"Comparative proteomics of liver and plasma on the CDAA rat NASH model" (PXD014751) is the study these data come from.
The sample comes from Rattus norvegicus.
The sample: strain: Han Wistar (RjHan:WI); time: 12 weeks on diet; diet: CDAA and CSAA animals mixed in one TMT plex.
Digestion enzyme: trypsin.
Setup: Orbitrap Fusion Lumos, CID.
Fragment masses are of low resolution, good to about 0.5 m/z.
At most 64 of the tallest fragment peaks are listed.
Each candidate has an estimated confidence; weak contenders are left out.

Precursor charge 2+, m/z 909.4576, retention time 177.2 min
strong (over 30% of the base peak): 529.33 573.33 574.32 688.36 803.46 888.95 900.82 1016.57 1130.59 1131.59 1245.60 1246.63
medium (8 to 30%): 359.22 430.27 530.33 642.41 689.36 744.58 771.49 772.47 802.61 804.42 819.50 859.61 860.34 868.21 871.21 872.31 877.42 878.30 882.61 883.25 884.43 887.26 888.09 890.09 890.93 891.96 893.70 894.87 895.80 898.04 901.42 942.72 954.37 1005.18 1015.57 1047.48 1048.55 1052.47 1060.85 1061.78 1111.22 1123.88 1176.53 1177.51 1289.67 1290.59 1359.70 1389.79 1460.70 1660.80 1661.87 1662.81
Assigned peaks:
mz,ion
573.33,y(4)
688.36,y(5)
803.46,y(6)
1047.48,y(8)
1176.53,y(9)
1289.67,y(10)
359.22,b(1)
430.27,b(2)
529.33,b(3)
642.41,b(4)
771.49,b(5)
1015.57,b(7)
1130.59,b(8)
1245.60,b(9)
901.42,y(7)-NH3
882.61,b(6)-H2O
900.82,precursor-H2O++
530.33,b(3) M+1
689.36,y(5) M+1
804.42,y(6) M+1
1177.51,y(9) M+1
Possible sequences:
#1 (+229.16)-EAVLEEDDDLWVR, 0.99
Monoisotopic mass: 1816.9046 Da | Mass error: -2.2 ppm | Explained intensity: 41% | Bond coverage: 8 of 12 | Organism: Rattus norvegicus | Measured neutral mass: 1816.901 Da